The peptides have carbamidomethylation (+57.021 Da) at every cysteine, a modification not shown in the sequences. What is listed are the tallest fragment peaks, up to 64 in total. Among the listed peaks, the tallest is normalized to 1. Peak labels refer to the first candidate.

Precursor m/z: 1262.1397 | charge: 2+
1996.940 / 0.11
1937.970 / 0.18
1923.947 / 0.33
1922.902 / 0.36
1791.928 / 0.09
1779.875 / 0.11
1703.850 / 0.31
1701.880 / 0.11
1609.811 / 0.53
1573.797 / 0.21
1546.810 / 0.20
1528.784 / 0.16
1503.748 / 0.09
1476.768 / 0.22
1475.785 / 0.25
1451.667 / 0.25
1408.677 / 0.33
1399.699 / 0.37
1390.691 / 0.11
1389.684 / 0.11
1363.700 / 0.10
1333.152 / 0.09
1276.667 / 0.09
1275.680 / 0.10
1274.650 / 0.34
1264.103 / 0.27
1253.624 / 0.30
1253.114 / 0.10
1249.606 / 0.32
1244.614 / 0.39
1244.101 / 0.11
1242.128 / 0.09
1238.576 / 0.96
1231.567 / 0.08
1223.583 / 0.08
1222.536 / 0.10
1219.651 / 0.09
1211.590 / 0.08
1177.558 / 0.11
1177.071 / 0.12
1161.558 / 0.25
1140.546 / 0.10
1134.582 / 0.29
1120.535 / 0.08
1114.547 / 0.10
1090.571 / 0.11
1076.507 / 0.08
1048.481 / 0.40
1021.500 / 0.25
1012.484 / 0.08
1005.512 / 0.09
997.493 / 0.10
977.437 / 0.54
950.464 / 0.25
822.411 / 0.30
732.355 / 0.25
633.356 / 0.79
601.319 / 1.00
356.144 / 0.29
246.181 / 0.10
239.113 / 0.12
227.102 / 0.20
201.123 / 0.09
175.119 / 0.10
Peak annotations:
227.102 → internal PE
239.113 → internal TH
246.181 → y2
356.144 → internal PEE
601.319 → y5
732.355 → y6
822.411 → b9
950.464 → b10
977.437 → y9
1021.500 → b11
1048.481 → y10
1134.582 → b12
1161.558 → y11
1177.071 → y23^2
1249.606 → b13
1253.114 → prec-H2O^2
1253.624 → prec-NH3^2
1274.650 → y12
1389.684 → y13
1390.691 → y13 13C
1475.785 → b15
1528.784 → b16-H2O
1546.810 → b16
1573.797 → y15
1701.880 → y16
1791.928 → b19
1922.902 → y18-NH3
Assignment: GLGGLEGTHQALDLLAGGMMPEEVK
Chance of being right: 0.99
Molecular formula: C108H179N29O36S2 | Theoretical neutral mass: 2522.2509 Da | Error: +5.5 ppm | Explained intensity: 49% | Backbone bonds with an ion: 12 of 24 | Precursor neutral mass: 2522.265 Da | Order not fixed by the main ion series: G1-L2, G3-H9, G17-M19, P21-E23, V24-K25

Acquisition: organism=Homo sapiens. Sample details: strain: LoVo. Digestion was done with trypsin. The technique used to fragment the peptides was HCD.